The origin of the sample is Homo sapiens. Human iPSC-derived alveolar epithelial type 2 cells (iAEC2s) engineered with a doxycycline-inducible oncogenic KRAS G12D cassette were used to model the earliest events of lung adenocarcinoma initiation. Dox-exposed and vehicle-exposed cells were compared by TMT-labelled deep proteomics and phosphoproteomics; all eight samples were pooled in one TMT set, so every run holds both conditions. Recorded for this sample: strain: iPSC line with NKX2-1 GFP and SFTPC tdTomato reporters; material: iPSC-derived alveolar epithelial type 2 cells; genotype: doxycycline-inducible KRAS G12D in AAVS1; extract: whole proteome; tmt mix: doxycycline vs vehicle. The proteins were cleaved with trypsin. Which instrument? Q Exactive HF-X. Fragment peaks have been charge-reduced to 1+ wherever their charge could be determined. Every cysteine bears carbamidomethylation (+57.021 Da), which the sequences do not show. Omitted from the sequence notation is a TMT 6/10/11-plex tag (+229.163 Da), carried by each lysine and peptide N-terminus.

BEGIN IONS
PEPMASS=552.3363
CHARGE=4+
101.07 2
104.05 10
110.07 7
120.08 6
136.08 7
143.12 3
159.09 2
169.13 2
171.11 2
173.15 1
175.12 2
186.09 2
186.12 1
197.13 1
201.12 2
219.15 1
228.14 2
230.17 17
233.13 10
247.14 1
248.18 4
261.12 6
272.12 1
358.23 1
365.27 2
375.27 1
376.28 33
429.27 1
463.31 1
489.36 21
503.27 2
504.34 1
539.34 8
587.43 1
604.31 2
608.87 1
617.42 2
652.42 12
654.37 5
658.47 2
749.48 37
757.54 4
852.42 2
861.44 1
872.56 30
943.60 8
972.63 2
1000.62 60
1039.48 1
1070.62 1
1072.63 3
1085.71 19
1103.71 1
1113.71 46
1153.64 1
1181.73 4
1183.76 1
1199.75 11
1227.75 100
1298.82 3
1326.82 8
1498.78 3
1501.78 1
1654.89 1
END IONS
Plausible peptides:
1. KAVDAGLNVMPYIK | 0.99
Elemental formula: C93[13C]12H175N20[15N]3O25S; Theoretical neutral mass: 2205.3164 Da; Mass error: -0.1 ppm; Matched intensity: 84%; Residues whose order the peaks leave open: none
What each peak is: 376.28 is y1; 489.36 is y2; 652.42 is y3; 749.48 is y4; 587.43 is b1; 658.47 is b2; 757.54 is b3; 872.56 is b4; 943.60 is b5; 1000.62 is b6; 1113.71 is b7; 1227.75 is b8; 1326.82 is b9; 972.63 is a6; 1085.71 is a7; 1199.75 is a8; 1298.82 is a9; 143.12 is internal AV-CO; 171.11 is internal AV; 228.14 is internal LN; 233.13 is internal PY-CO; 261.12 is internal PY; 104.05 is imm M; 136.08 is imm Y; 230.17 is cleaved tag